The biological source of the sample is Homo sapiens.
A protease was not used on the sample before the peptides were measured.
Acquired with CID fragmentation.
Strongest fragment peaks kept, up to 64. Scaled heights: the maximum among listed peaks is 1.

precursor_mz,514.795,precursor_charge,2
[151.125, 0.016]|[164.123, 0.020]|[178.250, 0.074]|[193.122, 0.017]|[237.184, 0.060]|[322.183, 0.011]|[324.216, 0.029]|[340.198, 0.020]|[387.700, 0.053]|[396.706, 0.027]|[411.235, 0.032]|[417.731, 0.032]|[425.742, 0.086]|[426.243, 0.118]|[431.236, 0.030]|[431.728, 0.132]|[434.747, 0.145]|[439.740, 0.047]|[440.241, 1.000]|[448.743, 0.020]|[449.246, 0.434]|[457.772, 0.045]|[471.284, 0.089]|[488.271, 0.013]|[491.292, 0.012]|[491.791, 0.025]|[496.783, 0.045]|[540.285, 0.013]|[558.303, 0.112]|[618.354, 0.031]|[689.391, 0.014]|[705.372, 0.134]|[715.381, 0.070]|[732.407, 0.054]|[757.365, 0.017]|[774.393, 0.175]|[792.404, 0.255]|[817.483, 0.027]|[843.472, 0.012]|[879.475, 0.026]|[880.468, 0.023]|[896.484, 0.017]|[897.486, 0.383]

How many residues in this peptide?
9 amino acid residues.

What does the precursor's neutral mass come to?
1027.575 Da, from (m/z − 1.00728) × 2.

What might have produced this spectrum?
NPKILVECL
Assignment confidence: fairly confident

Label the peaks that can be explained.
  324.216 b6-H2O++
  340.198 b3
  440.241 b8-H2O++
  449.246 b8++
  457.772 y8++
  689.391 y6
  817.483 y7
  879.475 b8-H2O
  880.468 b8-NH3
  897.486 b8

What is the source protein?
Lipoyl synthase, mitochondrial (LIAS, O43766), residues 204 to 212.

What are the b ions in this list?
b3 and b8.

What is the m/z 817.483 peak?
You are looking at y7 at m/z 817.483, which corresponds to the last 7 residues (KILVECL), charge 1+.